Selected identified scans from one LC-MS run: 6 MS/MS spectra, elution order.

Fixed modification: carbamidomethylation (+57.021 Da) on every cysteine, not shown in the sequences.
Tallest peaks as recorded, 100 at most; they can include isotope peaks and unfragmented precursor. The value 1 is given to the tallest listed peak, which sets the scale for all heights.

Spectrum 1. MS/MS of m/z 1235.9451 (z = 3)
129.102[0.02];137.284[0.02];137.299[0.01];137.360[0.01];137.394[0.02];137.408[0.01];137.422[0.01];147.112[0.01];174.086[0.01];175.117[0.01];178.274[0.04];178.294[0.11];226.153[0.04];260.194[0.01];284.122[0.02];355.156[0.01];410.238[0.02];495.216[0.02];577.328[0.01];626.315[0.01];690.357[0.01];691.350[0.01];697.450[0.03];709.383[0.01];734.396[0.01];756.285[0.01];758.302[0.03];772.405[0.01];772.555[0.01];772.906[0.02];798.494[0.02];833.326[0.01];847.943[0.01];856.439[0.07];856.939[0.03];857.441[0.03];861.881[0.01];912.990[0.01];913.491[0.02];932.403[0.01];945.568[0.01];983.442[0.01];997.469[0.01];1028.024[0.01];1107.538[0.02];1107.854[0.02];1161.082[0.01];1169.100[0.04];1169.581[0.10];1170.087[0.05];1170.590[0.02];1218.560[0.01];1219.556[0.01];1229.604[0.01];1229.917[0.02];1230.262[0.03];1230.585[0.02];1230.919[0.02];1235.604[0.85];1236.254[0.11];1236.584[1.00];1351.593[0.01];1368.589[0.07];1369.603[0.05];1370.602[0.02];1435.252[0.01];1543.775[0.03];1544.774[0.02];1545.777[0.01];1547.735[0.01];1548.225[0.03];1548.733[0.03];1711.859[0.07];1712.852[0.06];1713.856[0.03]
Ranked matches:
1. NSPSPKPMGTAQGDPGEAGTLPAPEAAGIRDTGSTQLK selected as M+1, probability 90%
Fragment matches: 129.102 y1-H2O; 147.112 y1; 174.086 a2; 260.194 y2; 284.122 internal PGE; 355.156 internal PGEA; 410.238 internal PSPK; 690.357 b7-H2O; 691.350 b7-NH3; 734.396 y7; 772.405 y15++; 772.906 y15++ iso1; 847.943 y17-NH3++; 856.439 y17++; 856.939 y17++ iso1; 857.441 y17++ iso2; 861.881 b18++; 912.990 y18++; 913.491 y18++ iso1; 932.403 b20-NH3++; 997.469 b10; 1169.100 y24++; 1229.604 precursor-H2O+++; 1229.917 precursor-NH3+++; 1230.262 precursor-NH3+++ iso1; 1235.604 precursor+++; 1351.593 b14-NH3; 1368.589 b14; 1369.603 b14 iso1; 1370.602 b14 iso2; 1543.775 y15; 1544.774 y15 iso1; 1545.777 y15 iso2; 1547.735 y32++; 1548.225 y32++ iso1; 1548.733 y32++ iso2; 1711.859 y17; 1712.852 y17 iso1; 1713.856 y17 iso2

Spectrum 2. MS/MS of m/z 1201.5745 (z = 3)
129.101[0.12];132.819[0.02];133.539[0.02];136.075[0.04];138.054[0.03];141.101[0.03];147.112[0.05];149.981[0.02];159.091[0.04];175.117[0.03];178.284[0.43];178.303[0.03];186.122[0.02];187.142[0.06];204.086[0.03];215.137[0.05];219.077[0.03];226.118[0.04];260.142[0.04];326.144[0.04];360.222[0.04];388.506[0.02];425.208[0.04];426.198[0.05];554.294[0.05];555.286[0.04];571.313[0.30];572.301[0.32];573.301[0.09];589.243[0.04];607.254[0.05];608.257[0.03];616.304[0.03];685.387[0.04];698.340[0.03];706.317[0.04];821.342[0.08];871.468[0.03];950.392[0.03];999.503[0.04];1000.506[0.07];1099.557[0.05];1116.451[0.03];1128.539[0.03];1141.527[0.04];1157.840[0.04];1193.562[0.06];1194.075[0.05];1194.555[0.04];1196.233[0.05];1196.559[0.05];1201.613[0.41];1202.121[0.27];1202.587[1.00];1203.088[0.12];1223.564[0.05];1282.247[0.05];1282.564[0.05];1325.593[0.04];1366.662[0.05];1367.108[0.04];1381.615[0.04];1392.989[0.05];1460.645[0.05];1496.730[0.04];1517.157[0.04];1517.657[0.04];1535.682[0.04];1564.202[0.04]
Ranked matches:
1. MSMKEVDEQMLNVQNKNSSYFVEWIPN(deam)NVK, probability 85%
Fragment matches: 129.101 y1-H2O; 136.075 immonium Y; 147.112 y1; 159.091 immonium W; 219.077 b2; 360.222 y3; 426.198 internal PN(deam)NV; 572.301 y5; 573.301 y5 iso1; 589.243 b5-H2O; 607.254 b5; 608.257 b5 iso1; 685.387 y6; 706.317 b6; 821.342 b7; 871.468 y7; 950.392 b8; 1000.506 y8; 1099.557 y9; 1496.730 y12; 1535.682 b13

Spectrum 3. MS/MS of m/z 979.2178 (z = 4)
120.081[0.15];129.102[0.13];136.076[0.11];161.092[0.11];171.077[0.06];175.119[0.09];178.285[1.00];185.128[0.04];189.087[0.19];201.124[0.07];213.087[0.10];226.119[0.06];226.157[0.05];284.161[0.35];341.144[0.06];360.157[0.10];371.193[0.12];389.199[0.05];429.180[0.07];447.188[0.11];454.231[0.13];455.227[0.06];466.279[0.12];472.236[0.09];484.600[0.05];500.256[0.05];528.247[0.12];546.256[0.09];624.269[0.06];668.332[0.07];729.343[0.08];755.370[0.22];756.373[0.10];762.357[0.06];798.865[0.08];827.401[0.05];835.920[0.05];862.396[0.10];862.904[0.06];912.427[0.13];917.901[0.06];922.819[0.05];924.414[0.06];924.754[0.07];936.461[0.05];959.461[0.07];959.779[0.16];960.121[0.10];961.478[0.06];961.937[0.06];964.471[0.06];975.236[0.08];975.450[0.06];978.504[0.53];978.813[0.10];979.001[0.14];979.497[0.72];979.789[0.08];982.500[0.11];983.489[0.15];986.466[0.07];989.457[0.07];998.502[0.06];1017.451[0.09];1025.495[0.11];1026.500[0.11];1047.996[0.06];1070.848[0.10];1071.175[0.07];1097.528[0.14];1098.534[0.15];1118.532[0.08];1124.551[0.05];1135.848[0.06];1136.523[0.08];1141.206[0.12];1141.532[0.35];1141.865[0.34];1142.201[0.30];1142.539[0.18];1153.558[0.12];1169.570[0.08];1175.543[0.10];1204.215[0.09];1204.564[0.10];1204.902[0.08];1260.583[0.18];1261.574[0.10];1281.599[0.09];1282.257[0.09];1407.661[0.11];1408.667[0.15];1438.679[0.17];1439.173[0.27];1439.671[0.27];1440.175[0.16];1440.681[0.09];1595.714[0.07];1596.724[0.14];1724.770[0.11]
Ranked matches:
1. TSLSTPDFSVPKDWQQELQGAGMFYDNISSDYKR selected as M+3, probability 90%
Fragment matches: 120.081 immonium F; 136.076 immonium Y; 161.092 a2; 171.077 b2-H2O; 175.119 y1; 189.087 b2; 284.161 b3-H2O; 360.157 internal PDF; 371.193 b4-H2O; 389.199 b4; 447.188 internal PDFS; 466.279 y3; 472.236 b5-H2O; 546.256 internal PDFSV; 668.332 y5; 755.370 y6; 756.373 y6 iso1; 862.396 y15++; 862.904 y15++ iso1; 917.901 y16-NH3++; 959.461 y24+++; 964.471 y8-H2O; 982.500 y8; 1097.528 y9; 1098.534 y9 iso1; 1141.206 y29+++; 1141.532 y29+++ iso1; 1141.865 y29+++ iso2; 1142.201 y29+++ iso3; 1175.543 y20++; 1260.583 y10; 1407.661 y11; 1408.667 y11 iso1; 1438.679 y24++; 1439.173 y24++ iso1; 1439.671 y24++ iso2; 1440.175 y24++ iso3; 1595.714 y13; 1596.724 y27-NH3++

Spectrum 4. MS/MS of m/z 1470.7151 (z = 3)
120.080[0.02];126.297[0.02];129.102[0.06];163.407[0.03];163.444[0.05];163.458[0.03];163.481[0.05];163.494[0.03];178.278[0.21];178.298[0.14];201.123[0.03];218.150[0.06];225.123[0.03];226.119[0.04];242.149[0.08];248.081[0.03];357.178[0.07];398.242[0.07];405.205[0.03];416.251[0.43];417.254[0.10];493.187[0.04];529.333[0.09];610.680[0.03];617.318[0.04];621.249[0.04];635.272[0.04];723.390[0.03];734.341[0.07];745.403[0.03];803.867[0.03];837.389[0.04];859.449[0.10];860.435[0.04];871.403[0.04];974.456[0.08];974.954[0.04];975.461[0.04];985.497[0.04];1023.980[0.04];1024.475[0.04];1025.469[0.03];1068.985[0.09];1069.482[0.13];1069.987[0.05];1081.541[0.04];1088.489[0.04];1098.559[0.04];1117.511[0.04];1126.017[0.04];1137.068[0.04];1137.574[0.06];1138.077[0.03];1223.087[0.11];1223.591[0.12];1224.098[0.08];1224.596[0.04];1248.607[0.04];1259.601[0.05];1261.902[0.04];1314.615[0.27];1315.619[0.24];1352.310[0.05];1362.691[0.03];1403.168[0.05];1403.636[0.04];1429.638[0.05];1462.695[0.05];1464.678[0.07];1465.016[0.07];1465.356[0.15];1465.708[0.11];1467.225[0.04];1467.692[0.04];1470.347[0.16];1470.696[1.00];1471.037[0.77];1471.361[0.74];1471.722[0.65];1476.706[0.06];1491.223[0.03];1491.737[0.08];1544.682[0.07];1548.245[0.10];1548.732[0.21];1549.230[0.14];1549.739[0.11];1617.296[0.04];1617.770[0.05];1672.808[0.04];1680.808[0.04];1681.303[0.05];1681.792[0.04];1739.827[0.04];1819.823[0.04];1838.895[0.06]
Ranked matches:
1. IQDYDVSLDKALDELMDGDIIVFQKDDPENDNSELPTAK selected as M+1, probability 90%
Fragment matches: 120.080 immonium F; 129.102 y1-H2O; 201.123 y2-NH3; 218.150 y2; 225.123 b2-NH3; 242.149 b2; 357.178 b3; 398.242 y4-H2O; 416.251 y4; 417.254 y4 iso1; 529.333 y5; 635.272 b5; 734.341 b6; 745.403 y7; 859.449 y8; 974.456 y17++; 974.954 y17++ iso1; 975.461 y17++ iso2; 1023.980 y18++; 1024.475 y18++ iso1; 1068.985 b19++; 1069.482 b19++ iso1; 1069.987 b19++ iso2; 1137.068 y20++; 1137.574 y20++ iso1; 1138.077 y20++ iso2; 1223.087 y22++; 1223.591 y22++ iso1; 1224.098 y22++ iso2; 1224.596 y22++ iso3; 1248.607 b11; 1314.615 y12; 1315.619 y12 iso1; 1429.638 y13; 1464.678 precursor-NH3+++; 1465.016 precursor-NH3+++ iso1; 1465.356 precursor-NH3+++ iso2; 1476.706 b13; 1544.682 y14; 1548.245 b27++; 1680.808 y30++; 1681.303 y30++ iso1; 1681.792 y30++ iso2

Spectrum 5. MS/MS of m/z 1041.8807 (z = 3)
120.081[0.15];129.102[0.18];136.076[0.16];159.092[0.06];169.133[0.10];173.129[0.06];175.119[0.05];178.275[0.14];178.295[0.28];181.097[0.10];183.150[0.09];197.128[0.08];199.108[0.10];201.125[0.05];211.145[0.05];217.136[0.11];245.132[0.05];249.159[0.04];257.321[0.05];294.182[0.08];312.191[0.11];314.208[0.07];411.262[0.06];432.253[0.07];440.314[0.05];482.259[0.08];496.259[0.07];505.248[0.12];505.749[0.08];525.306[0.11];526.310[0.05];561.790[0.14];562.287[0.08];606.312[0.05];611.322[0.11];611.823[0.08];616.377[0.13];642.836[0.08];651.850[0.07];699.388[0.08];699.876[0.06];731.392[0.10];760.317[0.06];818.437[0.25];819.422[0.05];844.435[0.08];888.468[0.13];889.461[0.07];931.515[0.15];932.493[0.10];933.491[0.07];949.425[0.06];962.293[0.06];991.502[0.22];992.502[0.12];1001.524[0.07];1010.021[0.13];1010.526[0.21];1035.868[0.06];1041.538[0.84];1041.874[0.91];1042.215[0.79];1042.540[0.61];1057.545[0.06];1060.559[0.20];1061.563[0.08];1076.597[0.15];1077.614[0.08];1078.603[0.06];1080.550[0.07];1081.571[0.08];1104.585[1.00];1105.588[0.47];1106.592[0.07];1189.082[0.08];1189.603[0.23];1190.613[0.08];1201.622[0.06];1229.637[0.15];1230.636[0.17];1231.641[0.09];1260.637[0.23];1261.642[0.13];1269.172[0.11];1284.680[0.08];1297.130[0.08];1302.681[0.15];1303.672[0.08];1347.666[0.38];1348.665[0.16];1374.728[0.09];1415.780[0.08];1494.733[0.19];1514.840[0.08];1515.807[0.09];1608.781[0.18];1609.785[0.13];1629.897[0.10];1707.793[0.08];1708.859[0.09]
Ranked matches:
1. SIIMRENFIPTIVNFSAEEISDAIREK selected as M+1, probability 99%
Fragment matches: 120.081 immonium F; 129.102 y1-H2O; 173.129 a2; 181.097 internal PT-H2O; 183.150 internal IP-CO; 199.108 internal PT; 201.125 b2; 211.145 internal IP; 217.136 internal IM-CO; 245.132 internal IM; 294.182 internal IPT-H2O; 312.191 internal IPT; 314.208 b3; 411.262 internal PTIV; 432.253 y3; 496.259 b8++; 616.377 y5; 642.836 b11-H2O++; 651.850 b11++; 699.388 b12-H2O++; 699.876 b12-NH3++; 731.392 y6; 818.437 y7; 844.435 b7; 888.468 b15++; 931.515 y8; 991.502 b8; 992.502 b8 iso1; 1001.524 y18-NH3++; 1010.021 y18++; 1010.526 y18++ iso1; 1035.868 precursor-NH3+++; 1041.538 precursor+++; 1041.874 precursor+++ iso1; 1042.215 precursor+++ iso2; 1057.545 y19-H2O++; 1060.559 y9; 1061.563 y9 iso1; 1076.597 a9; 1104.585 b9; 1105.588 b9 iso1; 1106.592 b9 iso2; 1189.603 y10; 1190.613 y10 iso1; 1201.622 b10; 1260.637 y11; 1261.642 y11 iso1; 1284.680 b11-H2O; 1302.681 b11; 1347.666 y12; 1348.665 y12 iso1; 1415.780 b12; 1494.733 y13; 1514.840 b13; 1608.781 y14; 1609.785 y14 iso1

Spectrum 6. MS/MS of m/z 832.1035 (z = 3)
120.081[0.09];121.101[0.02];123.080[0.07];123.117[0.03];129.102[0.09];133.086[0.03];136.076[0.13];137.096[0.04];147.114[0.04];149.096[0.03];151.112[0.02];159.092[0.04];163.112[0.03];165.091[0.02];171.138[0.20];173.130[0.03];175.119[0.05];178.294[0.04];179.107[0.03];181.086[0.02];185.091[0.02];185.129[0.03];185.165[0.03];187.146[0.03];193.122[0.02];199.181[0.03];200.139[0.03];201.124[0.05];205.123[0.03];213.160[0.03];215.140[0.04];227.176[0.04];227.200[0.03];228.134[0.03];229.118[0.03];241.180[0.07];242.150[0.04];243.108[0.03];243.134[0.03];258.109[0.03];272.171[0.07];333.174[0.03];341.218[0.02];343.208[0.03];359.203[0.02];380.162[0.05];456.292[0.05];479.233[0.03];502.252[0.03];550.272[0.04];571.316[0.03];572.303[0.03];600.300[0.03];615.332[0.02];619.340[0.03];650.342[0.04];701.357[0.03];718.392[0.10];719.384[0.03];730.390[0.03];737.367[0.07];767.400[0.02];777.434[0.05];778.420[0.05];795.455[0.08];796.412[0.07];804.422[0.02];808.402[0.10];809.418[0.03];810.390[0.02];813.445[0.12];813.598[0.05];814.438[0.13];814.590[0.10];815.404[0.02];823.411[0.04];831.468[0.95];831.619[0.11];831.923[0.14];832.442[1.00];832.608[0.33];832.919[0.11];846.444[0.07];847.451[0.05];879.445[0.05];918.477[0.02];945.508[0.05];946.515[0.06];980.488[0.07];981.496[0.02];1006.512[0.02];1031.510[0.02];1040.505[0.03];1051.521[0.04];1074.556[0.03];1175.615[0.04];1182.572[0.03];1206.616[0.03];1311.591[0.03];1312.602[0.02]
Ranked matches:
1. LSSDIVGQLYELTEVQFDLAPR selected as M+1, probability 98%
Fragment matches: 120.081 immonium F; 136.076 immonium Y; 173.130 a2; 175.119 y1; 201.124 b2; 272.171 y2; 343.208 y3; 456.292 y4; 571.316 y5; 615.332 b6; 701.357 y6-NH3; 718.392 y6; 846.444 y7; 847.451 y7 iso1; 945.508 y8; 946.515 y8 iso1; 1074.556 y9; 1175.615 y10

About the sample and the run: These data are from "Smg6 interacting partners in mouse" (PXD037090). The sample was prepared from Mus musculus. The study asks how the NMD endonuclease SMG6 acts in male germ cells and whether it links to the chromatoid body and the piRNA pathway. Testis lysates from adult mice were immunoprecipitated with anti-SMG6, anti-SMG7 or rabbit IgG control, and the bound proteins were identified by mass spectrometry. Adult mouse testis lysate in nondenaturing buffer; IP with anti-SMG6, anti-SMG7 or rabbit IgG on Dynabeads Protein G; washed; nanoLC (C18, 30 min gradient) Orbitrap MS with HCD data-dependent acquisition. Sample details: material: chromatoid body from testis; genotype: control (Smg6 floxed, Ngn3-Cre negative); extract: DDX4 immunoprecipitation (chromatoid body isolation). Enzyme: trypsin. Fragmentation was carried out by HCD, with LTQ Orbitrap Elite as the instrument.